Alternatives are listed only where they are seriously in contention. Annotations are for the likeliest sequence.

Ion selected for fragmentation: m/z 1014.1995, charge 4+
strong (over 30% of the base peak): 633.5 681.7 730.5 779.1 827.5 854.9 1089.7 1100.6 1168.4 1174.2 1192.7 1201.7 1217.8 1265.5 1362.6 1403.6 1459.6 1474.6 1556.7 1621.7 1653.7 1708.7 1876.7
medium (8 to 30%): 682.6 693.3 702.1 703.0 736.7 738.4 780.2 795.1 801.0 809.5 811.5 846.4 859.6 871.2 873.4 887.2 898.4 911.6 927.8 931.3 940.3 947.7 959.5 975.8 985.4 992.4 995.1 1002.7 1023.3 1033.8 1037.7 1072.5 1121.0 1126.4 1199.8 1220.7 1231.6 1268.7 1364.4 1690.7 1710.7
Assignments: 633.5 y11++ | 681.7 y12++ | 730.5 y13++ | 779.1 y14++ | 811.5 b16++ | 827.5 y15++ | 854.9 b17++ | 873.4 b9 | 940.3 y8 | 1023.3 b21++ | 1072.5 a11 | 1089.7 y21++ | 1100.6 b11 | 1168.4 y10 | 1231.6 b12 | 1265.5 y11 | 1362.6 y12 | 1403.6 b14 | 1459.6 y13 | 1474.6 b15 | 1556.7 y14 | 1621.7 b16 | 1653.7 y15 | 1690.7 b17-H2O | 1708.7 b17 | 1710.7 y16 | 1876.7 b19
Interpretation: MGDMGPRGALNMGDAFSPAPAGNQGPPPPPPMMGMNMNSR
Reliability: 90%
Could also be: nothing close
Modified residues: none | Error: -0.4 ppm | Matched intensity: 59% | Bond coverage: 17 of 39 | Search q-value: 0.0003 | From protein: Paraspeckle component 1 (PSPC1, A0A6J0UC87) | Location: 391-430 | Protein's organism: Pogona vitticeps | Neutral mass: 4052.769 Da

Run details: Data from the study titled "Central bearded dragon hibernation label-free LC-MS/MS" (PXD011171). Material from Pogona vitticeps was analysed. The study profiles transcriptome and proteome changes across the hibernation season in a reptile, the central bearded dragon. Brain, heart and skeletal muscle were taken from three male animals per time point; proteomics compared late hibernation with 2 months post-arousal using label-free quantification. Digestion enzyme: trypsin. The peptides were measured on Orbitrap Fusion Lumos. MS2 resolution: low (0.5 m/z tolerance).